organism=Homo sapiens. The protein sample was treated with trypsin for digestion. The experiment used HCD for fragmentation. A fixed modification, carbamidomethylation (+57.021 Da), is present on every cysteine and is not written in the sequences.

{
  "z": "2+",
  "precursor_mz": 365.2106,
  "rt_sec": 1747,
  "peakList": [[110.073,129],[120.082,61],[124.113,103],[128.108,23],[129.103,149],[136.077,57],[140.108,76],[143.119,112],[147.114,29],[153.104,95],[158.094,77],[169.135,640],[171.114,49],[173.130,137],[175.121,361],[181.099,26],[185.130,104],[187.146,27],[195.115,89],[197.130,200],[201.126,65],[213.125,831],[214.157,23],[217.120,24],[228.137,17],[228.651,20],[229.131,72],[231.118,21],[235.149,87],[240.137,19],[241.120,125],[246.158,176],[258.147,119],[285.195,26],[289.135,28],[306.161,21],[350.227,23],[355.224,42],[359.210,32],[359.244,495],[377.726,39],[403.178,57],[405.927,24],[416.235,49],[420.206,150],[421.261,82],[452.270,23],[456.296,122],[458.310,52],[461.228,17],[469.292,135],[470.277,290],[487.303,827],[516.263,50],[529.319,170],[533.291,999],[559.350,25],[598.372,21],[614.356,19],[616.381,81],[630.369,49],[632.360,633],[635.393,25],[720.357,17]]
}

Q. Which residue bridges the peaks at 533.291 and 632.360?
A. The spacing comes out at 99.069. That corresponds to valine (V), residue mass 99.068.

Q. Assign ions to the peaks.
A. y1 175.121 | y2 306.161 | y3 420.206 | y4 533.291 | y5 632.360 | b2 197.130 | y1-NH3 158.094 | y2-NH3 289.135 | y3-NH3 403.178 | y4-NH3 516.263 | a2 169.135

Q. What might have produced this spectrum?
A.
* PVLNMR, probability 0.99

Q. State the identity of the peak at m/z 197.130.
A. The ion b2 gives the peak at m/z 197.130; it corresponds to the first 2 residues (PV), charge 1+.